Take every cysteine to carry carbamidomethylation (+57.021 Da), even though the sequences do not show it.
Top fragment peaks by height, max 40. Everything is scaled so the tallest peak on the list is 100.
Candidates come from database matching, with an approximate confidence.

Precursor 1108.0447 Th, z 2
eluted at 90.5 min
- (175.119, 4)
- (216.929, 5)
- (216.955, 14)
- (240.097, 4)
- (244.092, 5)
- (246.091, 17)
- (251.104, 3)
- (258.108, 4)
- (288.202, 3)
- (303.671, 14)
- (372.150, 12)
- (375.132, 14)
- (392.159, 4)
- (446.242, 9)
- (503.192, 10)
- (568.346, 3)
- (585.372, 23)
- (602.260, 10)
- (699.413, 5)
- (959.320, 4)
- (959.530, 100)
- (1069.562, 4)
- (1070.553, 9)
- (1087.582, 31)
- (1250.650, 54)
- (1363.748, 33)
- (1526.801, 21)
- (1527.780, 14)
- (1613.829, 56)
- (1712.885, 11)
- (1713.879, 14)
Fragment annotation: 959.53: y8; 1613.83: y13; 1250.65: y10; 1087.58: y9; 585.37: y5; 1526.80: y12; 246.09: b2; 1713.88: y14 isotope; 375.13: b3; 372.15: int NEQ; 1712.89: y14; 602.26: b5; 503.19: b4; 1070.55: y9-NH3; 244.09: int NE; 699.41: y6; 240.10: int EQ-H2O; 258.11: int EQ; 175.12: y1; 288.20: y2; 568.35: y5-NH3; 251.10: int SY
Proposed peptides:
1. MNEQVSYLYQPYNPSILR (0.99)
Chemical formula: C100H151N25O30S; Monoisotopic mass: 2214.0779 Da; Precursor error: -1.4 ppm; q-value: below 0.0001; Organism: Streptococcus mutans

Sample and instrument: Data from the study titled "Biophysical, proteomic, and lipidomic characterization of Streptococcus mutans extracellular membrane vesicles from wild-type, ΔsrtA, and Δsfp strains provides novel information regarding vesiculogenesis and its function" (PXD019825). Origin (species): Streptococcus mutans serotype C. Experimental condition: material: cytoplasmic membrane; medium: Terleckyj defined medium; genotype: wild type. Proteins were digested with trypsin. Analysis was carried out on Q Exactive HF.